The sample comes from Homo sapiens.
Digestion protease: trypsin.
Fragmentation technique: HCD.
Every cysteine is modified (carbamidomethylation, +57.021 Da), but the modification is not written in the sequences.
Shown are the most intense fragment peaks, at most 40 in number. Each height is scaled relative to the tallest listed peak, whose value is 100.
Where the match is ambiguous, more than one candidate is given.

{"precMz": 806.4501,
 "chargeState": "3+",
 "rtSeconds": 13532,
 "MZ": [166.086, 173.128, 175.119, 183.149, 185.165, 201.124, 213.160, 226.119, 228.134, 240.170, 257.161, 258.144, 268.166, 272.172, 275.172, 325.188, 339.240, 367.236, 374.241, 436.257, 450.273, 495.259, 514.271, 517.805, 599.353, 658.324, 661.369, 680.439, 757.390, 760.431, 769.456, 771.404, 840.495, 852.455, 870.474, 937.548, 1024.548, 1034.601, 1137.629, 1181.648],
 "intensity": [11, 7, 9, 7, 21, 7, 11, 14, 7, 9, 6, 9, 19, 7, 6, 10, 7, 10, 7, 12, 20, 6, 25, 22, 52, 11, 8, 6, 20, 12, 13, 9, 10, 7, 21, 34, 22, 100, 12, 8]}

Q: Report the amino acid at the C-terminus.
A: K, lysine.

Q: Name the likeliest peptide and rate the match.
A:
  LVGGADLMLPGLVM(ox)PPAGLPQVQK [99%]

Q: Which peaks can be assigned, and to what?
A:
275.172 y2+
374.241 y3+
599.353 y5+
769.456 y7+
840.495 y8+
937.548 y9+
1034.601 y10+
517.805 y10++
1181.648 y11+
213.160 b2+
757.390 b8+
870.474 b9+
1024.548 b11+
1137.629 b12+
257.161 y2-H2O+
258.144 y2-NH3+
495.259 b6-H2O+
852.455 b9-H2O+
185.165 a2+
226.119 internal PQ
228.134 internal QV
268.166 internal LPG
325.188 internal PQV
367.236 internal PGLV
436.257 internal PPAGL
514.271 internal PGLVM(ox)

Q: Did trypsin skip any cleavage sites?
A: None were missed.